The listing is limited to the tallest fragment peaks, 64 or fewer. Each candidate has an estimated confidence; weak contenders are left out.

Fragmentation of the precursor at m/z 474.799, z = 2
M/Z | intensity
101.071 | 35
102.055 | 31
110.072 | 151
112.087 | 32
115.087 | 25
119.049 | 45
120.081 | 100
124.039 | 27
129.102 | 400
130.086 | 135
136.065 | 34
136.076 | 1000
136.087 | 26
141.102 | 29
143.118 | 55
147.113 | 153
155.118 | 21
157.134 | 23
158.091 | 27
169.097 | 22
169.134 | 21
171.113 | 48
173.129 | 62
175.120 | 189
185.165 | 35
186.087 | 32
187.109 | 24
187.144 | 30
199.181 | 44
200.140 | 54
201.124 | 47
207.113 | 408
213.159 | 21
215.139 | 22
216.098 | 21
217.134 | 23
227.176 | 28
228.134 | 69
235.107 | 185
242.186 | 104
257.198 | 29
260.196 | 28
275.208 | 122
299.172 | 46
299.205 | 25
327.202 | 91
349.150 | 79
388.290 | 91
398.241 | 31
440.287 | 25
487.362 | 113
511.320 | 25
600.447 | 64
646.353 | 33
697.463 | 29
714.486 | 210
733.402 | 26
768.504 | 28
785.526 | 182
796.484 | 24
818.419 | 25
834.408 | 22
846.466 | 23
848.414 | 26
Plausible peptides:
1. YANLVLKK, probability 0.99
Modified residues: none
Theoretical neutral mass: 947.5804 Da
Cleavages seen: 7 of 7
Observed mass: 947.583 Da
Residues whose order the peaks leave open: none
Fragment annotation:
- y1-H2O, 129.102
- y1-NH3, 130.086
- Y immonium, 136.076
- y1, 147.113
- int. AN-CO, 158.091
- int. LV-CO, 185.165
- int. AN, 186.087
- int. NL-CO, 200.140
- a2, 207.113
- int. LV, 213.159
- int. NL, 228.134
- b2, 235.107
- int. LK, 242.186
- y2-H2O, 257.198
- y2, 275.208
- int. ANL, 299.172
- int. NLV, 327.202
- b3, 349.150
- y3, 388.290
- int. ANLV, 398.241
- int. NLVL, 440.287
- y4, 487.362
- y5, 600.447
- y6-NH3, 697.463
- y6, 714.486
- y7-NH3, 768.504
- y7, 785.526

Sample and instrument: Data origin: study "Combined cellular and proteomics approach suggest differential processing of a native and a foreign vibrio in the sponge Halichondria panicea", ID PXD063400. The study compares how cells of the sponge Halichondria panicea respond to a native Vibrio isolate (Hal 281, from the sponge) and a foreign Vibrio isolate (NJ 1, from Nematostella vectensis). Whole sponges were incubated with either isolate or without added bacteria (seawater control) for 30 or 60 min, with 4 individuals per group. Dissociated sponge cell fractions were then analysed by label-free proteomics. Sample conditions: organism: Halichondria panicea; material: dissociated sponge cells. enzyme=trypsin. How were the spectra acquired? On Q Exactive Plus, using HCD.